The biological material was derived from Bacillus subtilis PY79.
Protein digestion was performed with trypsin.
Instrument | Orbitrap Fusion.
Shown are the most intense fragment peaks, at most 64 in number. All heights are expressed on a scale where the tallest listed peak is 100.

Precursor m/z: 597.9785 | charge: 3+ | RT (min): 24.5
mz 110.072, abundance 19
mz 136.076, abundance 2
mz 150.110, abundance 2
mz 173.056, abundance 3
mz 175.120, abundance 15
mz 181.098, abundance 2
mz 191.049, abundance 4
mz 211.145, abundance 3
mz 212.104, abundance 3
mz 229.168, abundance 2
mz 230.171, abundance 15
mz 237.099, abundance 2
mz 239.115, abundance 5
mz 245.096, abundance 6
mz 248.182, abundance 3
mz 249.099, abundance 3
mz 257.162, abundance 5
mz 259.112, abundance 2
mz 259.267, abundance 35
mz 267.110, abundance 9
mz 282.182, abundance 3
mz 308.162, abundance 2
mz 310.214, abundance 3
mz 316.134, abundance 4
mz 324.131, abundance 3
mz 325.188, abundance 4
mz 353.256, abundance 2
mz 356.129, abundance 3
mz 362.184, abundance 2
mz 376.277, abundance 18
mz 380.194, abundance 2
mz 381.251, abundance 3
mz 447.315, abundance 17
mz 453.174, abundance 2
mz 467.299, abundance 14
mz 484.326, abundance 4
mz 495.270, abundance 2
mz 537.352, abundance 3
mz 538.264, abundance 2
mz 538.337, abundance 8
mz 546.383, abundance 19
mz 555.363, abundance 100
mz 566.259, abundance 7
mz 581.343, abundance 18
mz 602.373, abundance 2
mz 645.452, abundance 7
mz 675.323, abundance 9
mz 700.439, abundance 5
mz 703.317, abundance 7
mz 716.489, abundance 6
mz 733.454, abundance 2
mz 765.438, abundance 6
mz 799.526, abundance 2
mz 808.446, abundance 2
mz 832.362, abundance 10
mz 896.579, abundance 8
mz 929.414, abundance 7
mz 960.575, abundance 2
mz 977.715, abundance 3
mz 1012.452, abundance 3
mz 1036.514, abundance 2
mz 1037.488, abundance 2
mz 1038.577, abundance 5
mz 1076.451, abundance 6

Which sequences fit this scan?
HEIEGHEPM[+15.9949]AVVAK[+229.1629] (98%)

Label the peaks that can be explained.
376.277 is y1 +K[+229.1629], 447.315 is y2 +A, 546.383 is y3 +V, 645.452 is y4 +V, 716.489 is y5 +A, 960.575 is y7 +PM[+15.9949], 267.110 is b2 +HE, 380.194 is b3 +I, 566.259 is b5 +EG, 703.317 is b6 +H, 832.362 is b7 +E, 929.414 is b8 +P, 1076.451 is b9 +M[+15.9949], 799.526 is y6-CH4SO, 896.579 is y7-CH4SO, 249.099 is b2-H2O, 362.184 is b3-H2O, 1012.452 is b9-CH4SO, 239.115 is a2, 538.264 is a5, 675.323 is a6, 316.134 is int. PM[+15.9949]A, 324.131 is int. EGH, 453.174 is int. EGHE, 110.072 is immonium H, 230.171 is intact tag

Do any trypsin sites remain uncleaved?
No site was missed.

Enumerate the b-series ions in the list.
b2, b3, b5, b6, b7, b8 and b9.

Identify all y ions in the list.
y1, y2, y3, y4, y5 and y7.